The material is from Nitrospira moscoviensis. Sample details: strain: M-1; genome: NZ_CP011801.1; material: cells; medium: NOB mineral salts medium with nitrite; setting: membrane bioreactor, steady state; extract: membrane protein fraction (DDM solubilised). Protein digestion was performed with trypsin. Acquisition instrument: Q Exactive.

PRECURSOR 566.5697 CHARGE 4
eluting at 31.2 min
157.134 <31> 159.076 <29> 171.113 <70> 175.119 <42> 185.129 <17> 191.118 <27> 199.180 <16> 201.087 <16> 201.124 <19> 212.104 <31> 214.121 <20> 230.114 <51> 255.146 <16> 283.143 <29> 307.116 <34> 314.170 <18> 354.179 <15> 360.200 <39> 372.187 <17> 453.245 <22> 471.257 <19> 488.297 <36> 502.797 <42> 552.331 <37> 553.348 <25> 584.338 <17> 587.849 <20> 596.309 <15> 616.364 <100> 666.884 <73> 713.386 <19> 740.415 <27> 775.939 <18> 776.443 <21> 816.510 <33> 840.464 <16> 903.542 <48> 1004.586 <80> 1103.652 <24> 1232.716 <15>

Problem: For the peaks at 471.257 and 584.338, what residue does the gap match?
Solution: The observed gap, 113.081, agrees with the residue mass of leucine or isoleucine (L/I), 113.084.

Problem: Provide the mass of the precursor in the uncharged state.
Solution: It is 2262.250 Da, since (m/z − 1.00728) × 4 gives that value.

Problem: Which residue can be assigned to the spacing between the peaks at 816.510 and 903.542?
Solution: The residue mass of serine (S) is 87.032, which matches the gap of 87.032.

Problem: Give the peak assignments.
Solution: 175.119 y1+, 360.200 y3+, 488.297 y4+, 816.510 y7+, 903.542 y8+, 1004.586 y9+, 502.797 y9++, 1103.652 y10+, 552.331 y10++, 587.849 y11++, 616.364 y12++, 666.884 y13++, 740.415 y14++, 775.939 y15++, 840.464 y16++, 171.113 b2+, 471.257 b6+, 584.338 b7+, 713.386 b8+, 453.245 b6-H2O+, 157.134 int. AL-CO, 159.076 int. GT, 185.129 int. AL, 201.087 int. EA, 201.124 int. VT, 212.104 int. AGT-H2O, 230.114 int. AGT, 314.170 int. ALE, 776.443 y15++ isotope

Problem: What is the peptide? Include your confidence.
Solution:
* VAAGTALEAFTGAVTSSLKKGQR, probability 99%

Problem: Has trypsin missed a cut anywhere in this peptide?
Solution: Yes, 2: after K19 and K20.

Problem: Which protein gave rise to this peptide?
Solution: HU, DNA-binding transcriptional regulator, beta subunit (hupB, A0A0K2G735), residues 19 to 41.

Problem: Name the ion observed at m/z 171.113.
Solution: m/z 171.113: b2+, the first 2 residues (VA), charge 1+.